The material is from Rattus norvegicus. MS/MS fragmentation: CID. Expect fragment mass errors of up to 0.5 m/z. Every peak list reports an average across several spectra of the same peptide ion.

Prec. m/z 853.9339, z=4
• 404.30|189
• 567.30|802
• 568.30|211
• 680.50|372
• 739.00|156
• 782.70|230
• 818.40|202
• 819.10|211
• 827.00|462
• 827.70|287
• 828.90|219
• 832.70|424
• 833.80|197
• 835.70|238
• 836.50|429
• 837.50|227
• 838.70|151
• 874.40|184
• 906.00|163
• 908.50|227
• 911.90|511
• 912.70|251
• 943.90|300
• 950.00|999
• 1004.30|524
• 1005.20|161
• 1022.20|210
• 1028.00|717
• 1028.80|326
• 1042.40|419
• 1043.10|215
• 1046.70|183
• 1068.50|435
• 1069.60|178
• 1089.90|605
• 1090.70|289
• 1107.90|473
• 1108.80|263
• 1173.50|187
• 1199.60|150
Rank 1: IKKPVIAAVNGYALGGGC[Carbamidomethyl]ELAMMC[Carbamidomethyl]DIIYAGEK
Conf.: 0.90
Modified residues: carbamidomethylation on C18 and carbamidomethylation on C24
Elemental formula: C150H246N38O44S4
Calculated monoisotopic mass: 3411.7063 Da
Cleavages seen: 11 of 31
Protein match: Enoyl-CoA hydratase, mitochondrial (Echs1, P14604)
Taxon: Rattus norvegicus
Assignments:
404.30 → y4
567.30 → y5
568.30 → y5 isotope
680.50 → y6
739.00 → b22+++
782.70 → b23+++
874.40 → b25+++
908.50 → y8
911.90 → b26+++
950.00 → b19++
1004.30 → b28+++
1042.40 → b21++
1046.70 → b30+++
1068.50 → y9
1069.60 → y9 isotope
1089.90 → b31+++
1107.90 → b22++
1173.50 → b23++
1199.60 → y10